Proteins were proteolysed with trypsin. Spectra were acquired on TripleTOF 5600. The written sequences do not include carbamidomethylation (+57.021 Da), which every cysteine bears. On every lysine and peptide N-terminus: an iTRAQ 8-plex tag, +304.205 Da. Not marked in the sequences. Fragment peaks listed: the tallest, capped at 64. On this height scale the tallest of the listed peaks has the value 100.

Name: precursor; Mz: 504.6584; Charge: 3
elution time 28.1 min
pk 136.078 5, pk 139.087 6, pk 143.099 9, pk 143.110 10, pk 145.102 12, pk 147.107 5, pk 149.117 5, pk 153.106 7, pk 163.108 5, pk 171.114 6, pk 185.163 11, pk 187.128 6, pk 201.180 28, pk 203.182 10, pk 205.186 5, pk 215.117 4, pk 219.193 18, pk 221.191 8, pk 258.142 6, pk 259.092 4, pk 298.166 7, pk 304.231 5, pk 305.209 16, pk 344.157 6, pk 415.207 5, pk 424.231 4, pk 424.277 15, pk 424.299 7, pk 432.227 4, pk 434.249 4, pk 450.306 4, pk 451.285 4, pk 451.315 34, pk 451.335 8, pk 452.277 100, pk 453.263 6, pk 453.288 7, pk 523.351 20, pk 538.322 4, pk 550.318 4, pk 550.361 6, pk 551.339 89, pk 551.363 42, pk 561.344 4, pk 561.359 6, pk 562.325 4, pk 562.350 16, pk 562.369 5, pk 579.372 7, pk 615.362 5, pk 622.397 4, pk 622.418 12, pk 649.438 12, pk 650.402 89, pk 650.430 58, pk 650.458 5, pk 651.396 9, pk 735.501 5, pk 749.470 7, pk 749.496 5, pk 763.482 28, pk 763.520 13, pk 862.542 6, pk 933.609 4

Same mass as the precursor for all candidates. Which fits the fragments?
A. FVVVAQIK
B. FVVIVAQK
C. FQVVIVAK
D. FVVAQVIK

FVVIVAQK, labeled B. Matched ions (b and y): 7 for A, 10 for B, 2 for C and 5 for D.

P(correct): 0.99
Peak identities: {"451.315": "y1", "579.372": "y2", "650.402": "y3", "749.470": "y4", "452.277": "b1", "551.339": "b2", "650.430": "b3", "763.520": "b4", "862.542": "b5", "933.609": "b6", "561.359": "y2-H2O", "562.350": "y2-NH3", "424.277": "a1", "523.351": "a2", "622.418": "a3", "735.501": "a4", "171.114": "internal-VA", "305.209": "cleaved tag", "651.396": "y3 M+1"}